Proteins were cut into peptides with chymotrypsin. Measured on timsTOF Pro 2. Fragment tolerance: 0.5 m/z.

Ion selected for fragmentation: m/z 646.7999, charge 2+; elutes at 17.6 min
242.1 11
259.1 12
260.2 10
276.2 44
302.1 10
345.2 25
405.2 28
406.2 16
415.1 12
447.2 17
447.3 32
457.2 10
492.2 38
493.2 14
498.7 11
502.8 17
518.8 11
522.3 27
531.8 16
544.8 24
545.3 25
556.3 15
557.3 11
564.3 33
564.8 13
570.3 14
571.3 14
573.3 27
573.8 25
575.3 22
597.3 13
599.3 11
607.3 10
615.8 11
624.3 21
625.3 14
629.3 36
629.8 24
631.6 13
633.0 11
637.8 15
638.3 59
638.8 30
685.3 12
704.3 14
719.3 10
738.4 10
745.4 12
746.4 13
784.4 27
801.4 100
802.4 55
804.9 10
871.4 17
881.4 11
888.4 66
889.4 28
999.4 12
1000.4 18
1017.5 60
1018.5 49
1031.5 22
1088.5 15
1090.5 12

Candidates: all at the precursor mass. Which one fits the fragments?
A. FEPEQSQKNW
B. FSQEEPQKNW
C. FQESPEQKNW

Choose C, FQESPEQKNW. b and y ion matches: 7 for A, 7 for B and 12 for C.

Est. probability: 0.99
Peak labels: b2-NH3 = 259.1 | b2 = 276.2 | y2-NH3 = 302.1 | b3 = 405.2 | y3 = 447.3 | b4 = 492.2 | b4 M+1 = 493.2 | y9 2+ = 573.3 | y4 = 575.3 | precursor-H2O 2+ = 637.8 | y5 = 704.3 | y6-NH3 = 784.4 | y6 = 801.4 | y6 M+1 = 802.4 | y7-NH3 = 871.4 | y7 = 888.4 | y7 M+1 = 889.4 | y8-H2O = 999.4 | y8-NH3 = 1000.4 | y8 = 1017.5 | y8 M+1 = 1018.5 | b9 = 1088.5